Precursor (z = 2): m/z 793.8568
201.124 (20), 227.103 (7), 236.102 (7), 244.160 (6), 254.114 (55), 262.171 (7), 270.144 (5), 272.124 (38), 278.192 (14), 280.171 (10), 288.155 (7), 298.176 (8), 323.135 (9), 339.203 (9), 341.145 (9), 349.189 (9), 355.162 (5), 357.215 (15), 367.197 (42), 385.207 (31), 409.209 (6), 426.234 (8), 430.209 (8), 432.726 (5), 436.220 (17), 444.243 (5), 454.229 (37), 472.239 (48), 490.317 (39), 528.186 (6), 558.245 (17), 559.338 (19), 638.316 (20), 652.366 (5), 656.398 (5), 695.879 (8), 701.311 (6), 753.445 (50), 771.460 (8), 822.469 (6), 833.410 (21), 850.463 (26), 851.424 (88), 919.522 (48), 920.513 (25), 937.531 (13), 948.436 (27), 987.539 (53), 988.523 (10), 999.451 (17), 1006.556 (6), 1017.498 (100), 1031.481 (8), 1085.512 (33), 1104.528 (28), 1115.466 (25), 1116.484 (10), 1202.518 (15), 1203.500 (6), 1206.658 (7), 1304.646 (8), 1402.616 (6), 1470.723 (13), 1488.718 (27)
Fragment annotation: 201.124 int. SL, 254.114 b3-H2O+, 262.171 y2-H2O+, 270.144 int. SLS-H2O, 272.124 b3+, 288.155 int. SLS, 298.176 int. PSL, 357.215 a4+, 367.197 b4-H2O+, 385.207 b4+, 444.243 a5+, 454.229 b5-H2O+, 472.239 b5+, 490.317 y4+, 558.245 y9++, 559.338 y5-H3PO4+, 638.316 b7-H3PO4+, 656.398 y6-H3PO4+, 753.445 y7-H3PO4+, 833.410 y7-H2O+, 851.424 y7+, 1017.498 y9-H3PO4+, 1104.528 y10-H3PO4+, 1115.466 y9+, 1202.518 y10+, 1304.646 y12-H3PO4+, 1402.616 y12+
Possible peptides: {"SPSLSPS[Phospho]PPS[Phospho]PLEK[Label:2H(4)]": "confident"}
PTMs: phosphorylation on S7, phosphorylation on S10 and a SILAC label on K14 | Molecular formula: C63H101[2H]4N15O28P2 | Calculated mass: 1585.6980 Da | Precursor error: +0.7 ppm | Matched intensity: 60% | Backbone bonds with an ion: 6 of 13 | Order taken from the database: S1-P2, P6-S7, P8-S10, P11-K14

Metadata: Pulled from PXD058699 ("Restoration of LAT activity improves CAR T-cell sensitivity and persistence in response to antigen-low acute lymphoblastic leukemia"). This one is from Homo sapiens. Digestion protease: trypsin. The peptides were measured on Q Exactive HF-X. Fragment peaks have been charge-reduced to 1+ wherever their charge could be determined.